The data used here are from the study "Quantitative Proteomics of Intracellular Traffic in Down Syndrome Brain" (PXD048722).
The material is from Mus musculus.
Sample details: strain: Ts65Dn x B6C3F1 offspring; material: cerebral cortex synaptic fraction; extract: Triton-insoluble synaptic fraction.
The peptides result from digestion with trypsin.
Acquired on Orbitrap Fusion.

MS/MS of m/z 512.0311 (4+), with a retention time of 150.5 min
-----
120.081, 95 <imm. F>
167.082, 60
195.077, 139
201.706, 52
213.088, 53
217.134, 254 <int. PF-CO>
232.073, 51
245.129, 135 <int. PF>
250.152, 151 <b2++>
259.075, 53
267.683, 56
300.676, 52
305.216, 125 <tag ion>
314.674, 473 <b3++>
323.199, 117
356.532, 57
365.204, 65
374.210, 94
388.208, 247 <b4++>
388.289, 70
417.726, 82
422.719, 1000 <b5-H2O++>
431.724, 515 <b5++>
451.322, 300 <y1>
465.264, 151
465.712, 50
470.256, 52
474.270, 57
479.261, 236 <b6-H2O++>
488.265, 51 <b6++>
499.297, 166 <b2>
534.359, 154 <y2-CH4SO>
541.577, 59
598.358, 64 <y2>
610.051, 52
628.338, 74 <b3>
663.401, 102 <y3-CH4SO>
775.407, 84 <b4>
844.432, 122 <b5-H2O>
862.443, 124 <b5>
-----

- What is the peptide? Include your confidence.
  [TMTpro]-GHEFSIPFVEM[Oxidation]K[TMTpro] - 99%

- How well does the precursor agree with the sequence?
  We calculate m/z 512.0310, so the error is +0.2 ppm.

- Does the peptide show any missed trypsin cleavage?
  Zero.

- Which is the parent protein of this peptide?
  Tenascin-R (Tnr, Q8BYI9), residues 1328 to 1339.